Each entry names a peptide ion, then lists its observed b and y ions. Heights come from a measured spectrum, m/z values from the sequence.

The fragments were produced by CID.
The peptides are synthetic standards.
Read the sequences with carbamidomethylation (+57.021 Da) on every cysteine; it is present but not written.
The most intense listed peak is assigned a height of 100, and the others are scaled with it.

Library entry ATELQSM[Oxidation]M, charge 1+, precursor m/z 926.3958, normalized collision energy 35
(297.094,6%) <y2>
(302.135,8%) <b3>
(384.126,23%) <y3>
(415.219,28%) <b4>
(512.184,43%) <y4>
(543.277,70%) <b5>
(625.268,68%) <y5>
(630.309,43%) <b6>
(754.311,24%) <y6>
(777.345,100%) <b7>
(855.359,4%) <y7>

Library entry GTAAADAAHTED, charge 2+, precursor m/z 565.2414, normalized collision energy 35
(230.114,5%) <b3>
(263.087,3%) <y2>
(301.151,16%) <b4>
(364.135,8%) <y3>
(372.188,14%) <b5>
(379.651,2%) <y7^2>
(415.170,1%) <y8^2>
(434.201,6%) <b10^2>
(450.688,5%) <y9^2>
(486.207,34%) <y10^2>
(487.215,28%) <b6>
(498.723,100%) <b11^2>
(501.194,28%) <y4>
(536.731,15%) <y11^2>
(558.252,11%) <b7>
(572.231,4%) <y5>
(629.289,15%) <b8>
(643.268,25%) <y6>
(758.295,35%) <y7>
(766.348,14%) <b9>
(829.332,41%) <y8>
(867.396,13%) <b10>
(900.369,13%) <y9>
(971.406,12%) <y10>
(996.438,10%) <b11>
(1072.454,1%) <y11>

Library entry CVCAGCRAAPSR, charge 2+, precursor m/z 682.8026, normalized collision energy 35
(260.106,12%) <b2>
(262.151,2%) <y2>
(329.193,14%) <y6^2>
(359.204,20%) <y3>
(409.208,9%) <y7^2>
(420.137,15%) <b3>
(430.241,22%) <y4>
(432.667,3%) <b7^2>
(468.186,100%) <b8^2>
(473.238,10%) <y9^2>
(491.174,16%) <b4>
(501.278,24%) <y5>
(548.196,3%) <b5>
(552.231,29%) <b10^2>
(553.253,37%) <y10^2>
(595.747,19%) <b11^2>
(657.379,29%) <y6>
(708.226,2%) <b6>
(817.410,7%) <y7>
(864.327,25%) <b7>
(935.364,72%) <b8>
(945.468,1%) <y9>
(1006.402,21%) <b9>
(1103.454,1%) <b10>
(1105.499,12%) <y10>
(1190.486,23%) <b11>